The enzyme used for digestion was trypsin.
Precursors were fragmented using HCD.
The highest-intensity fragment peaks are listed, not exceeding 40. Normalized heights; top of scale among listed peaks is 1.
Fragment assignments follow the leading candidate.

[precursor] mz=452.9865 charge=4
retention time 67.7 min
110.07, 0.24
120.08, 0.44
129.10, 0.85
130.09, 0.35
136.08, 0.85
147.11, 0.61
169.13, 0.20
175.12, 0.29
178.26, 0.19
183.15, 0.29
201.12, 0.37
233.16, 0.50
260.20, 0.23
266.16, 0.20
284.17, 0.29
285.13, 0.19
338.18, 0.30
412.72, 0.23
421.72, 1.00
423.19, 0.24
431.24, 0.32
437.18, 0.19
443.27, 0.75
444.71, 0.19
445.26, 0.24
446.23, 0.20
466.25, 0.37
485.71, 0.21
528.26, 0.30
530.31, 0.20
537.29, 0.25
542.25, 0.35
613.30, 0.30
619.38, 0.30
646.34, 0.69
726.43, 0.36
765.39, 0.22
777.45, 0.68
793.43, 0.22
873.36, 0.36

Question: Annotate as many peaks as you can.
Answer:
147.11,y1 +K
284.17,y2 +H
431.24,y3 +F
530.31,y4 +V
726.43,y6 +PV
873.36,b7
437.18,b7++
485.71,b8++ +P
542.25,b9++ +L
129.10,y1-H2O
130.09,y1-NH3
266.16,y2-H2O
443.27,int(PVVF)
110.07,immonium H
120.08,immonium F
136.08,immonium Y

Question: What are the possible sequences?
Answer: YSAHNYHPLPVVFHK (0.99)

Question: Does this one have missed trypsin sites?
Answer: Missed cleavages: none.

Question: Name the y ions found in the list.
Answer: y1, y2, y3, y4 and y6.

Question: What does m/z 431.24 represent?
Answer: The ion at m/z 431.24 is y3, corresponding to the last 3 residues (FHK), charge 1+.